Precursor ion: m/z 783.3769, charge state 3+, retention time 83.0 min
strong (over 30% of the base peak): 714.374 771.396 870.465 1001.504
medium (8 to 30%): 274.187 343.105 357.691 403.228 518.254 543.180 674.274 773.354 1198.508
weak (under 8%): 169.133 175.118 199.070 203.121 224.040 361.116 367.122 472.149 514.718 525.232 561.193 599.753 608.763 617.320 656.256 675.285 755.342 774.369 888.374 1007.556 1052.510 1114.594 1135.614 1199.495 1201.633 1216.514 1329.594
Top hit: EGC(+71.04)EAIVDTGTSLMVGPVDEVR
Probability: 99%
Modified residues: propionamide on C3
Formula: C97H162N26O37S2
Monoisotopic mass: 2347.1036 Da
Precursor mass error: +2.3 ppm
Explained intensity: 81%
Bond coverage: 15 of 21
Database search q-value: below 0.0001
Protein match: Cathepsin D (CTSD, P07339)
Residues: 288-309
Protein's organism: Homo sapiens
Neutral mass: 2347.109 Da
Order not shown by the fragments: E1-C3, E4-A5, T9-S12
Fragment assignments: 175.12: y1, 274.19: y2, 403.23: y3, 518.25: y4, 617.32: y5, 714.37: y6, 357.69: y6^2+, 771.40: y7, 870.47: y8, 1001.50: y9, 1114.59: y10, 361.12: b3, 561.19: b5, 674.27: b6, 773.35: b7, 888.37: b8, 343.11: b3-H2O, 472.15: b4-H2O, 543.18: b5-H2O, 755.34: b7-H2O, 1216.51: b12-H2O, 1329.59: b13-H2O

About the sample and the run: The specimen is from Homo sapiens. Experimental condition: material: brain tissue, Brodmann area 39; extract: sarkosyl-insoluble fraction; clinical group: Pick's disease. Digest: trypsin. MS instrument: Q Exactive HF | fragmentation: HCD.